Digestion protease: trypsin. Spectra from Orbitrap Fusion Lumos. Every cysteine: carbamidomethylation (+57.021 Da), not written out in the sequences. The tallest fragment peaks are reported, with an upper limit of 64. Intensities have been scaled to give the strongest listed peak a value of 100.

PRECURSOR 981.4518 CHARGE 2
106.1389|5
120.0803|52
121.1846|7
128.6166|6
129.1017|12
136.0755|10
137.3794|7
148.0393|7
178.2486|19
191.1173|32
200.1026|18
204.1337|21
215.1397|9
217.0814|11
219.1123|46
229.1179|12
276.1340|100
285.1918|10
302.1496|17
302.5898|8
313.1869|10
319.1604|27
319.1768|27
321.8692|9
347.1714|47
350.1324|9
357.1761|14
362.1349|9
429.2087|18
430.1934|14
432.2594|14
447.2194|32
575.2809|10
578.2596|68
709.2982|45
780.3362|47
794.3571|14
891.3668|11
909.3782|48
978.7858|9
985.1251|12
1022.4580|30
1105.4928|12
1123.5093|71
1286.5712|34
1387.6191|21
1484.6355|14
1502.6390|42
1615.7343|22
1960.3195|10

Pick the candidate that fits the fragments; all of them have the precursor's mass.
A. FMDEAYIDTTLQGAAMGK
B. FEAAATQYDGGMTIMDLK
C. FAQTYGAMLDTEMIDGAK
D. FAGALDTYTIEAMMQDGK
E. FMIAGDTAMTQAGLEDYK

Option: D; peptide: FAGALDTYTIEAMMQDGK.

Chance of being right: 0.99
Peak annotations: 204.1337 [y2] | 319.1604 [y3] | 447.2194 [y4] | 578.2596 [y5] | 709.2982 [y6] | 780.3362 [y7] | 909.3782 [y8] | 1022.4580 [y9] | 1123.5093 [y10] | 1286.5712 [y11] | 1387.6191 [y12] | 1502.6390 [y13] | 1615.7343 [y14] | 219.1123 [b2] | 276.1340 [b3] | 347.1714 [b4] | 575.2809 [b6] | 129.1017 [y1-H2O] | 429.2087 [y4-H2O] | 430.1934 [y4-NH3] | 891.3668 [y8-H2O] | 1105.4928 [y10-H2O] | 1484.6355 [y13-H2O] | 191.1173 [a2] | 319.1768 [a4] | 200.1026 [AGA internal] | 215.1397 [TI internal] | 217.0814 [DT internal] | 229.1179 [LD internal] | 313.1869 [AGAL internal] | 357.1761 [GALD internal] | 120.0803 [imm(F)] | 136.0755 [imm(Y)]